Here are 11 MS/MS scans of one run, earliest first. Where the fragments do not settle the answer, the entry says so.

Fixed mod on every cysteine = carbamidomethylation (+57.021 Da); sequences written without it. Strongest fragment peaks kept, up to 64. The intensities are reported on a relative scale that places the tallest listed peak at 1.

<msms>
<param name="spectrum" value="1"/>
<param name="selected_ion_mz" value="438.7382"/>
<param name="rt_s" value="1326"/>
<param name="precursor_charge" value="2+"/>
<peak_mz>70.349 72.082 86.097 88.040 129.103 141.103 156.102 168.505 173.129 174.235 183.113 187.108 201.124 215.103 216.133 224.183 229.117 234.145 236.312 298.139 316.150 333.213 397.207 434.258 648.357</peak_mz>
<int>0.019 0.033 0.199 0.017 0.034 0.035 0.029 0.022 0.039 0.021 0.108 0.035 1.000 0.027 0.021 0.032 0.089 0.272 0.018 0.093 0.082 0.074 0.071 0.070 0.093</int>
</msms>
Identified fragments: y2 +SK = 234.145 | y3 +V = 333.213 | y4 +T = 434.258 | y6 +DV = 648.357 | b2 +DL = 229.117 | y1-H2O = 129.103 | y2-H2O = 216.133 | a1 = 88.040 | a2 = 201.124 | a3 = 316.150 | internal VS = 187.108 | internal DV = 215.103 | imm. V = 72.082 | imm. L/I = 86.097
Putative peptide: DLDVTVSK
How sure: almost certain, 98%

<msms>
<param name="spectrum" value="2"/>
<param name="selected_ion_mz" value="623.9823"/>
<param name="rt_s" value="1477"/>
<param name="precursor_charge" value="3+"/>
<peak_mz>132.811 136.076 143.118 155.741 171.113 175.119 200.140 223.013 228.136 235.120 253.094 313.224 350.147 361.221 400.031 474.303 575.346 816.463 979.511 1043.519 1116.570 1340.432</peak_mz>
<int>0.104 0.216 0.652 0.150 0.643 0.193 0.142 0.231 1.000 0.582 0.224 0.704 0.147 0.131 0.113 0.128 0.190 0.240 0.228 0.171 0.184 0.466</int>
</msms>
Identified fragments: y1 +R = 175.119 | y3 +SV = 361.221 | y4 +L = 474.303 | y5 +T = 575.346 | y9 = 1043.519 | b2 +LG = 171.113 | b3 +G = 228.136 | y8-CH4SO = 816.463 | a2 = 143.118 | a3 = 200.140 | internal PH = 235.120 | internal HD = 253.094 | internal PHD = 350.147 | imm. Y = 136.076
Putative peptide: LGGIPHDHYGM[+15.9949]TTLSVR
How sure: highly likely, 90%

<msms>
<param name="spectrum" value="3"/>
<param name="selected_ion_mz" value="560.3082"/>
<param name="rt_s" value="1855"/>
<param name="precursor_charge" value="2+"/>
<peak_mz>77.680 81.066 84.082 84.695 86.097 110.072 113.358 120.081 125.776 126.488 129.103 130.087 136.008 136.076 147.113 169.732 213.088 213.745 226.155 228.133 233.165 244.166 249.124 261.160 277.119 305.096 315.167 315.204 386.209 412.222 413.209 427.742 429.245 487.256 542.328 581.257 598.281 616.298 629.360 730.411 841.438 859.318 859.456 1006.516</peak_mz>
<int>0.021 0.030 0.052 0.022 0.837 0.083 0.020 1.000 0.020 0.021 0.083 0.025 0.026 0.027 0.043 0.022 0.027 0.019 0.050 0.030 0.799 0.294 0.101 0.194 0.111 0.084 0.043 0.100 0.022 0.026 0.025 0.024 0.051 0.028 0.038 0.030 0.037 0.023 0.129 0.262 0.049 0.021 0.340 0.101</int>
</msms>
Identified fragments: y1 +K = 147.113 | y2 +P = 244.166 | y3 +A = 315.204 | y4 +N = 429.245 | y5 +L = 542.328 | y6 +S = 629.360 | y7 +T = 730.411 | y8 +E = 859.456 | y9 +F = 1006.516 | b2 +LF = 261.160 | y1-H2O = 129.103 | y1-NH3 = 130.087 | y2-H2O = 226.155 | y4-NH3 = 412.222 | y8-H2O = 841.438 | a2 = 233.165 | internal LN = 228.133 | internal FE-CO = 249.124 | internal FE = 277.119 | internal SLN = 315.167 | imm. K-NH3 = 84.082 | imm. L/I = 86.097 | imm. F = 120.081
Putative peptide: LFETSLNAPK
How sure: almost certain, 99%

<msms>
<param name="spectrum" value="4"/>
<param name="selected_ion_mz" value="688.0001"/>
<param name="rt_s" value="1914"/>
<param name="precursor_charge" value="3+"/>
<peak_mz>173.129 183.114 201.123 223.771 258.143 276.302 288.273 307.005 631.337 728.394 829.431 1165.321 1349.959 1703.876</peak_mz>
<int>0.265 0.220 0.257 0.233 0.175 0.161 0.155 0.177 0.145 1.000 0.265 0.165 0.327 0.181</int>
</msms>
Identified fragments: y5 = 631.337 | y6 +P = 728.394 | y7 +T = 829.431 | b2 +VT = 201.123 | y2-NH3 = 258.143 | b2-H2O = 183.114 | a2 = 173.129
Putative peptide: VTEAAEDDSTTLTPQDLQK
How sure: about even, 60%

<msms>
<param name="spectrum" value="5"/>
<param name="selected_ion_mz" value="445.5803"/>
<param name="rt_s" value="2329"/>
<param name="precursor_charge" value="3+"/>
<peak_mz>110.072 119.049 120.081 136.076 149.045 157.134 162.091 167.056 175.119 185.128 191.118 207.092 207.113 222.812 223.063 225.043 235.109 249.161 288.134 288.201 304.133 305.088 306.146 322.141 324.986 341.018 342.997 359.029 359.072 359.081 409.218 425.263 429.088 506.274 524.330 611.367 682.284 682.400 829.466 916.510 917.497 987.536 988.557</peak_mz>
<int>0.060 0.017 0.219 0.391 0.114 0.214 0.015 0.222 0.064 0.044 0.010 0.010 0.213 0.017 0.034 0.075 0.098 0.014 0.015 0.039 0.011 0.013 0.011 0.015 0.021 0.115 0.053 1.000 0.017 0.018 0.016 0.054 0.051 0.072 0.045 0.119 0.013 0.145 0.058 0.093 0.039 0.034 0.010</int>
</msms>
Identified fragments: y1 +R = 175.119 | y2 +L = 288.201 | y3 +H = 425.263 | y4 +V = 524.330 | y5 +S = 611.367 | y6 +A = 682.400 | y7 +F = 829.466 | y8 +S = 916.510 | y9 +A = 987.536 | b2 +AL = 185.128 | a2 = 157.134 | internal YA-CO = 207.113 | internal YA = 235.109 | internal ASF-H2O = 288.134 | internal ASF = 306.146 | internal YAS = 322.141 | imm. H = 110.072 | imm. F = 120.081 | imm. Y = 136.076
Putative peptide: ALYASFASVHLR
How sure: almost certain, 99%

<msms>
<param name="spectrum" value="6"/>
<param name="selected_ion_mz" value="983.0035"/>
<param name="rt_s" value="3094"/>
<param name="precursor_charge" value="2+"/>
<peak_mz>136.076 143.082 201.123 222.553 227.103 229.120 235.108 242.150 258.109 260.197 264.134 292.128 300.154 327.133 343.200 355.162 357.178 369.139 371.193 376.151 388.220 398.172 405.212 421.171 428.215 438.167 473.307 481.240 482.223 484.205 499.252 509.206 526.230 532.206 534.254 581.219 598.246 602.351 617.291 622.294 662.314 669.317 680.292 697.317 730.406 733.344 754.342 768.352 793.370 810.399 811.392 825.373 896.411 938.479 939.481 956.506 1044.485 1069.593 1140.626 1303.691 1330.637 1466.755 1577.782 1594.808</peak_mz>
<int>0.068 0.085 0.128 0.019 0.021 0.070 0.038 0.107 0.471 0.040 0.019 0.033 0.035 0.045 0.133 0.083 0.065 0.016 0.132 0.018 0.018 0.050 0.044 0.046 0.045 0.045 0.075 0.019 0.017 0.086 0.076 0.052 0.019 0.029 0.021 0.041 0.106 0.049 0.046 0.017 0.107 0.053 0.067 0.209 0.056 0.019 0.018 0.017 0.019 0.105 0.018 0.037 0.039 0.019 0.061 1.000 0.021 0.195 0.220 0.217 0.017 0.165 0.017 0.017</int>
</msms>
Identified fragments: y2 +IK = 260.197 | y4 +NV = 473.307 | y5 +E = 602.351 | y6 +Q = 730.406 | y8 +PE = 956.506 | y9 +I = 1069.593 | y10 +A = 1140.626 | y11 +Y = 1303.691 | y12 +Y = 1466.755 | y13 +Q = 1594.808 | b2 +AA = 143.082 | b3 +D = 258.109 | b4 +L = 371.193 | b5 +Q = 499.252 | b6 +Y = 662.314 | b7 +Y = 825.373 | b8 +A = 896.411 | y8-NH3 = 939.481 | y13-NH3 = 1577.782 | b5-H2O = 481.240 | b5-NH3 = 482.223 | a4 = 343.200 | internal DL-CO = 201.123 | internal PE = 227.103 | internal DL = 229.120 | internal YA = 235.108 | internal LQ = 242.150 | internal QY-CO = 264.134 | internal QY = 292.128 | internal ADL = 300.154 | internal YY = 327.133 | internal PEQ = 355.162 | internal DLQ = 357.178 | internal YYA = 398.172 | internal LQY = 405.212 | internal ADLQ = 428.215 | internal PEQE = 484.205 | internal QYYA = 526.230 | internal PEQEN = 598.246 | internal PEQENV = 697.317 | imm. Y = 136.076
Putative peptide: AADLQYYAIPEQENVIK
How sure: almost certain, 99%

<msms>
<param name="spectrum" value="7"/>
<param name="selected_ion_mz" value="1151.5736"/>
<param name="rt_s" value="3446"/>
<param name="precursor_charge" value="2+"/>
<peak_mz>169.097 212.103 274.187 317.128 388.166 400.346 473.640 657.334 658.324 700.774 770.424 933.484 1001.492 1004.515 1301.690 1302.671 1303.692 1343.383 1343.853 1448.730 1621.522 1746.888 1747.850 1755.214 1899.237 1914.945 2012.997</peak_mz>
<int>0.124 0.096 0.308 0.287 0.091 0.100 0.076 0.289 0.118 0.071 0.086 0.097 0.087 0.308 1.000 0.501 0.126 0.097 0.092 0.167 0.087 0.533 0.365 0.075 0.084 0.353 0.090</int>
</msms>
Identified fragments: y2 +VR = 274.187 | y6 = 657.334 | y7 +I = 770.424 | y8 +Y = 933.484 | y9 +A = 1004.515 | y12 +PTV = 1301.690 | y13 +F = 1448.730 | y16 +PNS = 1746.888 | y18 +PA = 1914.945 | b3 +VCG = 317.128 | b4 +A = 388.166 | internal AP = 169.097 | internal PN = 212.103
Putative peptide: VCGAPAPNSFPTVAYIGPNDVR
How sure: highly likely, 90%

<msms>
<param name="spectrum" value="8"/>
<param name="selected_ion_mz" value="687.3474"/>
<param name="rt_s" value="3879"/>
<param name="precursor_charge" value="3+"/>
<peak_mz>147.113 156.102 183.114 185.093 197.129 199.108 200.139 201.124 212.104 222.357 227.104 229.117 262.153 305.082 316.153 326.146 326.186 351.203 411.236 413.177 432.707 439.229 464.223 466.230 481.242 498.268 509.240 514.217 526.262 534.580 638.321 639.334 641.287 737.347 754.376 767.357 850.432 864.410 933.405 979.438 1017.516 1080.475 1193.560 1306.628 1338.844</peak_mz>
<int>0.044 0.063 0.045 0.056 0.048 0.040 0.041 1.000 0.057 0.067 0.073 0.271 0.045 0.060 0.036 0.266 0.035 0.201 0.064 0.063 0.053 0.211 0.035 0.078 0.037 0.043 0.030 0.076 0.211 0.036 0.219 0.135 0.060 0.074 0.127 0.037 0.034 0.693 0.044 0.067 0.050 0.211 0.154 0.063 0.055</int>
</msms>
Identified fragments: y1 +K = 147.113 | y3 +GF = 351.203 | y4 +D = 466.230 | y6 +TA = 638.321 | y7 +E = 767.357 | y8 +P = 864.410 | y8++ = 432.707 | y9 +D = 979.438 | y10 +T = 1080.475 | y11 +I = 1193.560 | y12 +I = 1306.628 | b2 +DI = 229.117 | b3 +S = 316.153 | b6 +PNN = 641.287 | b7 +I = 754.376 | b5-H2O = 509.240 | b7-NH3 = 737.347 | b8-NH3 = 850.432 | a2 = 201.124 | internal SP = 185.093 | internal PE-CO = 199.108 | internal PN = 212.104 | internal PE = 227.104 | internal PNN = 326.146 | internal SPNN = 413.177 | internal PNNI = 439.229 | internal PETAD = 514.217
Putative peptide: DISPNNIIITDPETADGFK
How sure: almost certain, 99%

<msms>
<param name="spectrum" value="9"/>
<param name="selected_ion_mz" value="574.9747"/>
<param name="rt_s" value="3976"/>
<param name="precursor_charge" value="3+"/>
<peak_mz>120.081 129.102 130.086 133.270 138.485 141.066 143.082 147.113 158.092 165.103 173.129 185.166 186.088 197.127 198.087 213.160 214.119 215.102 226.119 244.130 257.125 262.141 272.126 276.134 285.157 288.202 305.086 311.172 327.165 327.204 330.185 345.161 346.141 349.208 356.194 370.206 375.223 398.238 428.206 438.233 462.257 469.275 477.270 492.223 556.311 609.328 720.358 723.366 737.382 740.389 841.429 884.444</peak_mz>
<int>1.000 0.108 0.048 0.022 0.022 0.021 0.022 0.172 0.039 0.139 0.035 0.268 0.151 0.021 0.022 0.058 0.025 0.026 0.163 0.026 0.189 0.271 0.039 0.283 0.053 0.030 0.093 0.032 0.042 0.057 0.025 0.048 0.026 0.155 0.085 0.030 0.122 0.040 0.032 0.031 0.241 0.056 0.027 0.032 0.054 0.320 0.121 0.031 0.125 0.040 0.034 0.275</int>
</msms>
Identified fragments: y1 +K = 147.113 | y2 +D = 262.141 | y3 +I = 375.223 | y4 +S = 462.257 | y5 +F = 609.328 | y6 +Q = 737.382 | y7 +F = 884.444 | b2 +LV = 213.160 | b3 +N = 327.204 | b4 +A = 398.238 | b5 +A = 469.275 | b8 +VDG = 740.389 | y1-H2O = 129.102 | y1-NH3 = 130.086 | y2-H2O = 244.130 | y6-NH3 = 720.358 | b8-NH3 = 723.366 | a2 = 185.166 | internal AA = 143.082 | internal NA-CO = 158.092 | internal NA = 186.088 | internal VN = 214.119 | internal VD = 215.102 | internal NAA = 257.125 | internal VDG = 272.126 | internal FQ = 276.134 | internal VNA = 285.157 | internal VNAA = 356.194 | imm. F = 120.081
Putative peptide: LVNAAVDGVFQFSIDK
How sure: almost certain, 99%

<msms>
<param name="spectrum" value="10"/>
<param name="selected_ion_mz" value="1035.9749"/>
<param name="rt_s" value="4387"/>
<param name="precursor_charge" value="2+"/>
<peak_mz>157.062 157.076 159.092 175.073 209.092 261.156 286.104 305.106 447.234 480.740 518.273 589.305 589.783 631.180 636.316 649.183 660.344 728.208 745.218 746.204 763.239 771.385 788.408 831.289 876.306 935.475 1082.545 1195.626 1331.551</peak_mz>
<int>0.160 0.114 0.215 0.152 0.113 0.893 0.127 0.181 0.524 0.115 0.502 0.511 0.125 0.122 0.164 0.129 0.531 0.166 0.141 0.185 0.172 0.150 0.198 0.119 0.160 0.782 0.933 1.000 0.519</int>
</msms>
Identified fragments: y2 +NK = 261.156 | y3 +W = 447.234 | y4 +A = 518.273 | y5 +A = 589.305 | y6 +A = 660.344 | y7 +Q = 788.408 | y8 +F = 935.475 | y9 +F = 1082.545 | y10 +L = 1195.626 | b2 +SS = 175.073 | b6 = 649.183 | b7 +N = 763.239 | b8 +I = 876.306 | y7-NH3 = 771.385 | b2-H2O = 157.062 | b3-H2O = 286.104 | b6-H2O = 631.180 | b7-H2O = 745.218 | b7-NH3 = 746.204 | imm. W = 159.092
Putative peptide: SSEDDDNILFFQAAAWNK
How sure: almost certain, 99%

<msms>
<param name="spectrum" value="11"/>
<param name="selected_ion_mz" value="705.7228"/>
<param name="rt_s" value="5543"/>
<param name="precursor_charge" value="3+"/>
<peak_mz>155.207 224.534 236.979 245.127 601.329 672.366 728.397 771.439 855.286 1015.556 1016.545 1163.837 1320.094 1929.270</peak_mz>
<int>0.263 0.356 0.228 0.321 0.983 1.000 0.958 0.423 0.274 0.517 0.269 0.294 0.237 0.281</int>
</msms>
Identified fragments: y6 = 601.329 | y7 +A = 672.366 | y8 +V = 771.439 | y10 +PF = 1015.556 | b6 = 728.397 | internal PF = 245.127
Putative peptide: [-17.0265]-QLYLNLSTLAPFVAGPNSVK
How sure: highly likely, 90%

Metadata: The sample derives from Sordaria macrospora. The sample: genotype: wild type; medium: SWG medium. The digesting enzyme was trypsin. Fragmentation: HCD; instrument: Q Exactive HF.